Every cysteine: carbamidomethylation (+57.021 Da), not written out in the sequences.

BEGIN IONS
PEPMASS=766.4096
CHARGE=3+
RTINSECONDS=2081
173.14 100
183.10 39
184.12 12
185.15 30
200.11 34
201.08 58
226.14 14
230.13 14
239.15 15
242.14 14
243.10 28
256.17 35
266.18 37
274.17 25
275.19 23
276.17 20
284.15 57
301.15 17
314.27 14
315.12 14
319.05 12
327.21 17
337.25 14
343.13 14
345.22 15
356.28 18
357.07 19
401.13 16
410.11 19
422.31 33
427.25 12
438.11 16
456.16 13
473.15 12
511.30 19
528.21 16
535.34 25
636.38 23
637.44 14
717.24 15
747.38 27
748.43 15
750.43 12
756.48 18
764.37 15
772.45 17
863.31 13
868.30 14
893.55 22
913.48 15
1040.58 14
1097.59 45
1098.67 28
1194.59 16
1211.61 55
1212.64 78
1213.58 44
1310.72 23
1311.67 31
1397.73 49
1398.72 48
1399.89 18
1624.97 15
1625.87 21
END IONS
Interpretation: VTTATAQNLSVNGFEQTLFKK - almost certain
Modifications: none; Precursor mass error: +0.3 ppm; Bond coverage: 13 of 20; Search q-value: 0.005
Peaks accounted for: a2 173.14 | b2 201.08 | b3-H2O 284.15 | y10 1211.61 | y12 1397.73 | y12 isotope 1398.72 | y9 1097.59 | b2-H2O 183.10 | y3 422.31 | y9 isotope 1098.67 | a3 274.17 | y4 535.34 | y5 636.38 | y2 275.19 | y11 1310.72 | y7 893.55 | y10-NH3 1194.59 | a4 345.22 | y6 764.37 | y14 1624.97 | y8 1040.58 | b7²⁺ 337.25 | b5-H2O 456.16

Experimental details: Origin (species): Chlamydomonas reinhardtii. Sample conditions: material: cells; genotype: expressing Venus-3xFLAG-tagged chloroplast protein; treatment: anti-FLAG affinity purification; medium: TP medium, air bubbling, 150 umol photons m-2 s-1 light; extract: FLAG pull-down eluate, in-gel tryptic digest. The digestion used trypsin. MS instrument: Orbitrap Fusion Lumos. The fragment scans are low resolution (about ±0.5 m/z).